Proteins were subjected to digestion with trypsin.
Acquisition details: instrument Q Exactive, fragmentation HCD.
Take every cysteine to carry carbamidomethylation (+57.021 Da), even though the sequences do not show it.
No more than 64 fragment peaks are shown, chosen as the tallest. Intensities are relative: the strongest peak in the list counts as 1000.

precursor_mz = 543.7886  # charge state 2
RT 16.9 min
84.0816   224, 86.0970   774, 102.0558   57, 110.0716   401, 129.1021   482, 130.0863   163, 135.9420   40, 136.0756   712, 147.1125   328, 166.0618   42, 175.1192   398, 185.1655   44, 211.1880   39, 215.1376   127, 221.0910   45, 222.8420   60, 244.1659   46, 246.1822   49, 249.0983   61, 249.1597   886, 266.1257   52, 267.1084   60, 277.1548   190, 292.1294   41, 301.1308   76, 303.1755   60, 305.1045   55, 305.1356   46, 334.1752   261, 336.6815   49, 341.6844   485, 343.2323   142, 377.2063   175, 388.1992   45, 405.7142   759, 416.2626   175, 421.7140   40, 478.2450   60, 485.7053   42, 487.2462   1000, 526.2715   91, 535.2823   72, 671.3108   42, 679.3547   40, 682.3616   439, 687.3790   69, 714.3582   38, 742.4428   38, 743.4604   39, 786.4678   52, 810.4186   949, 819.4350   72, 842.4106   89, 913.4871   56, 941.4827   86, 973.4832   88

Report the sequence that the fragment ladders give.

A precursor at m/z 543.7886 with charge 2+ means a neutral mass of 1085.563 Da.

y ions in order from the C-terminus, measured from water plus a proton (19.018):
y1 175.1192: +156.1014 = R
y2 303.1755: +128.0563 = Q
y3 416.2626: +113.0871 = L/I
y5 682.3616: +266.0990 = a gap that fits E + H (order open)
y 810.4186: +128.0570 = a gap that fits Q, or A + G (order open)
y 973.4832: +163.0646 = Y
Step from the final y ion to the whole peptide (MH+): 113.09 = L/I

Start at 1.007 (a proton) and follow the b series from the N-terminus:
b2 277.1548: +276.1475 = a gap that fits L/I + Y (order open)
b3 334.1752: +57.0204 = G
b 671.3108: +337.1356 = residues left unassigned
Last b -> MH+ - H2O (whole peptide): 397.25 = residues left unassigned

Across the two ladders, b 334.1752 to the complement of y 682.3616: 71.04 = A

Partial sequence: LYGA[gap 266.0990]LQR. L is written for L/I.

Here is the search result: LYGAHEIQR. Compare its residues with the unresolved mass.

HE weighs 266.102, for the gap of 266.0990.
Calculated mass 1085.562 Da; observed 1085.563 Da.

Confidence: 99%
Peaks accounted for: 175.1192 = y(1)+; 303.1755 = y(2)+; 416.2626 = y(3)+; 682.3616 = y(5)+; 341.6844 = y(5)++; 377.2063 = y(6)++; 810.4186 = y(7)+; 405.7142 = y(7)++; 973.4832 = y(8)+; 487.2462 = y(8)++; 277.1548 = b(2)+; 334.1752 = b(3)+; 671.3108 = b(6)+; 478.2450 = y(8)-H2O++; 249.1597 = a(2)+; 221.0910 = internal YG; 249.0983 = internal HE-H2O; 266.1257 = internal GAH; 267.1084 = internal HE; 292.1294 = internal YGA; 86.0970 = imm(L/I); 102.0558 = imm(E); 110.0716 = imm(H); 136.0756 = imm(Y)